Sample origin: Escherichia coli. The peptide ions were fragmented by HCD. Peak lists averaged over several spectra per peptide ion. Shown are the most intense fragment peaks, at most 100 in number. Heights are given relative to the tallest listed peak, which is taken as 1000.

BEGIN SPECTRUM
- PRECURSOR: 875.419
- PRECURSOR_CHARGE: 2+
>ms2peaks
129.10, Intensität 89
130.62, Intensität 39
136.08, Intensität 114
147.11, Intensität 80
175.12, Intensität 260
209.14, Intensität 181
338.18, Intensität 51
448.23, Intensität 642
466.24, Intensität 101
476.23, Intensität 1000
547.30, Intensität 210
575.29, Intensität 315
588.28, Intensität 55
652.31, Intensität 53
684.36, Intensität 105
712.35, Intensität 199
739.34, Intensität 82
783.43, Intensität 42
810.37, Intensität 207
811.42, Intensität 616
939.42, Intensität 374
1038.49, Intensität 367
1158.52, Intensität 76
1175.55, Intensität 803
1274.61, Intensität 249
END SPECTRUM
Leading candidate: Q[Gln->pyro-Glu]NLHVHVEASGEQYR 99%
Modifications: cyclisation to pyroglutamate on Q1
Chemical formula: C75H112N24O25
Calculated monoisotopic mass: 1748.8230 Da
Explained intensity: 94%
Cleavages seen: 10 of 14
Protein: ATP-dependent 6-phosphofructokinase isozyme 2 (pfkB, P06999)
Position in protein: 91-105
Fragment annotation:
  136.08 imm Y
  175.12 y1
  338.18 y2
  448.23 y3-H2O
  466.24 y3
  476.23 b4
  547.30 a5
  575.29 b5
  588.28 y10++
  652.31 y5
  684.36 a6
  712.35 b6
  739.34 y6
  783.43 a7
  810.37 y7
  811.42 b7
  939.42 y8
  1038.49 y9
  1158.52 y10-NH3
  1175.55 y10
  1274.61 y11